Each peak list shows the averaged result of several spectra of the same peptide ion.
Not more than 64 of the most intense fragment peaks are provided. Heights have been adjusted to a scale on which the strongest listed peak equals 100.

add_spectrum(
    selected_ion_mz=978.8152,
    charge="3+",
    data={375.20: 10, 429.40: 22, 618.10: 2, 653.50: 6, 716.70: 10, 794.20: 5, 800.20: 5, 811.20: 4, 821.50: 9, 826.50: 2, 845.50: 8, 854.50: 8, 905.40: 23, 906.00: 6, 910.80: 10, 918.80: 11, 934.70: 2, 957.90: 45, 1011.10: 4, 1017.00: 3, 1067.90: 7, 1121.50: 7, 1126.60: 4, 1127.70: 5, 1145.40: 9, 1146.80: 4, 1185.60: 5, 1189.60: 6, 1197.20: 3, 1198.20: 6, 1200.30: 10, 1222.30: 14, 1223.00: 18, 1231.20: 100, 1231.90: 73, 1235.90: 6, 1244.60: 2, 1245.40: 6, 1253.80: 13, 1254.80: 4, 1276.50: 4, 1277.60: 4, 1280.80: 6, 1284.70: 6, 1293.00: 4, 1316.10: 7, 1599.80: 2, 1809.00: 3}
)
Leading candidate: GFVAVPTKNPDGTM[Oxidation]NLMNWECAIPGKK
Confidence: moderate
Next best: GFVAVPTKNPDGTMNLM[Oxidation]NWECAIPGKK [very weak]
Localization is not certain.
From protein: SUMO-conjugating enzyme UBC9 (UBE2I, P63279); Protein positions: 23-49
Peaks accounted for for the leading candidate: 375.20 -> b4; 429.40 -> y4; 716.70 -> b14^2+; 845.50 -> y8; 854.50 -> y23^3+; 905.40 -> y16^2+ or y25-NH3^3+; 910.80 -> y25^3+; 1011.10 -> y18^2+; 1067.90 -> y19^2+; 1126.60 -> b11; 1127.70 -> y10-H2O; 1145.40 -> y10; 1197.20 -> b22^2+; 1222.30 -> y22-H2O^2+; 1231.20 -> y22^2+; 1244.60 -> b23-H2O^2+; 1253.80 -> b23^2+; 1276.50 -> y11; 1277.60 -> y11 M+1; 1280.80 -> y23^2+; 1284.70 -> b13; 1316.10 -> y24^2+; 1809.00 -> y16

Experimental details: This sample is of Homo sapiens origin. Fragmentation used: CID. Fragment tolerance: 0.5 m/z.